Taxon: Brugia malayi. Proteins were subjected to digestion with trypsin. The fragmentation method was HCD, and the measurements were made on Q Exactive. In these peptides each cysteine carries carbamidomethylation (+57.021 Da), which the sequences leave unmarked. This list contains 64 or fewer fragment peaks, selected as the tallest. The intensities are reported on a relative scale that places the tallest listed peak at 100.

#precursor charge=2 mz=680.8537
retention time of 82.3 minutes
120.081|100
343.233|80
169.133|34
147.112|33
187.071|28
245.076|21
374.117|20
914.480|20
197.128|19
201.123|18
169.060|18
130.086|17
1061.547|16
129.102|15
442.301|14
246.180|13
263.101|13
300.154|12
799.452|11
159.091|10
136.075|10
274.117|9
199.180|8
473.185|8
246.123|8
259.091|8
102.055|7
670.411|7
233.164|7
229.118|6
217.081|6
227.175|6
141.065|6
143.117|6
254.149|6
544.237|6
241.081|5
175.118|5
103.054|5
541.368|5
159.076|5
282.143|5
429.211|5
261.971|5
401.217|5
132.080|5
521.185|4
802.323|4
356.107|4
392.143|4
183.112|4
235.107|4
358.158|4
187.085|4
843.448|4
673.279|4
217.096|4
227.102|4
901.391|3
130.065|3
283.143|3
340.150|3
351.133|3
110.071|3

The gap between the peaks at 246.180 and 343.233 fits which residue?
A difference of 97.053 is observed; it matches proline (P), residue mass 97.053.

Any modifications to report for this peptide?
No, none.

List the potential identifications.
EGLFDEEVVPVK (99%)

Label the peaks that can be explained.
147.112 y1, 246.180 y2, 343.233 y3, 442.301 y4, 541.368 y5, 670.411 y6, 799.452 y7, 914.480 y8, 1061.547 y9, 187.071 b2, 300.154 b3, 129.102 y1-H2O, 130.086 y1-NH3, 169.060 b2-H2O, 282.143 b3-H2O, 429.211 b4-H2O, 544.237 b5-H2O, 673.279 b6-H2O, 802.323 b7-H2O, 901.391 b8-H2O, 102.055 a1, 159.076 a2, 169.133 internal VP-CO, 197.128 internal VP, 201.123 internal EV-CO, 217.081 internal DE-CO, 229.118 internal EV, 235.107 internal FD-CO, 241.081 internal EE-H2O, 245.076 internal DE, 259.091 internal EE, 263.101 internal FD, 340.150 internal EEV-H2O, 356.107 internal DEE-H2O, 358.158 internal EEV, 374.117 internal DEE, 392.143 internal FDE, 473.185 internal DEEV, 521.185 internal FDEE, 120.081 immonium F

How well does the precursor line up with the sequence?
The calculated m/z is 680.8534, so the error is +0.5 ppm.